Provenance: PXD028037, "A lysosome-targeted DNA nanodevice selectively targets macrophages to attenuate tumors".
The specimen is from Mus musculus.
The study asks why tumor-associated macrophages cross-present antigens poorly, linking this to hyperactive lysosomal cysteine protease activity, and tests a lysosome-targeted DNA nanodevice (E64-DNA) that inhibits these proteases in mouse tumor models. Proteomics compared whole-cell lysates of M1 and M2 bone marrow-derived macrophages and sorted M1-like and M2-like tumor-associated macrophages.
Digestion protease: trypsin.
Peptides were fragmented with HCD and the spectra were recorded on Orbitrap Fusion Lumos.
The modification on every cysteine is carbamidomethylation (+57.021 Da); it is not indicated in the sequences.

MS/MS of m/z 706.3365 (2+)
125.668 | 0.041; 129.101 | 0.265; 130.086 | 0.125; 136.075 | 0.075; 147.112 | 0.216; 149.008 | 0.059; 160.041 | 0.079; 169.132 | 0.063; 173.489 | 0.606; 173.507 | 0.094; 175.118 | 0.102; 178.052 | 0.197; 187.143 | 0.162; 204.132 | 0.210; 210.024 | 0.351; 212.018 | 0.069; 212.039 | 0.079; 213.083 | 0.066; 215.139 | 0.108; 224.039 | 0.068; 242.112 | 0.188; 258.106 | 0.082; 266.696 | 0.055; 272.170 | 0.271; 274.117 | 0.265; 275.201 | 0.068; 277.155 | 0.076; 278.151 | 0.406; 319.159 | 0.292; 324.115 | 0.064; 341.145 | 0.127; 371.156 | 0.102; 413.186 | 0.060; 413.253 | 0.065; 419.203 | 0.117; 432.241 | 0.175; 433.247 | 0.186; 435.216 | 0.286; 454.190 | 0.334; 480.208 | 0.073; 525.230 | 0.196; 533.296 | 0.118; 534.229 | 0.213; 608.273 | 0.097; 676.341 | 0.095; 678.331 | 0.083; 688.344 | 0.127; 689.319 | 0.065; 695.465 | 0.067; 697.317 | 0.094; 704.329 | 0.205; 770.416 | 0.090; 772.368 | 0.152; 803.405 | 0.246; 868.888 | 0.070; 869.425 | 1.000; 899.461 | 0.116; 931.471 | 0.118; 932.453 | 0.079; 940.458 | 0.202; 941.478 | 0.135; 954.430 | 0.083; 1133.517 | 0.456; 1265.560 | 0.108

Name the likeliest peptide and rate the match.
{"(+42.01)-AQETAPPCGPVSR": "good"}

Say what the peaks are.
175.118 is y1 | 242.112 is b2 | 371.156 is b3 | 435.216 is y8++ | 454.190 is b4-H2O | 525.230 is b5-H2O | 697.317 is precursor-H2O++ | 772.368 is y7 | 869.425 is y8 | 940.458 is y9
Probable co-eluting peptide: RFDDAVVQSDMK, charge 2, m/z 705.84; its peaks: 147.112 is y1 | 278.151 is y2 | 419.203 is b3 | 480.208 is y4 | 534.229 is b4 | 704.329 is b6 | 803.405 is b7 | 1133.517 is b10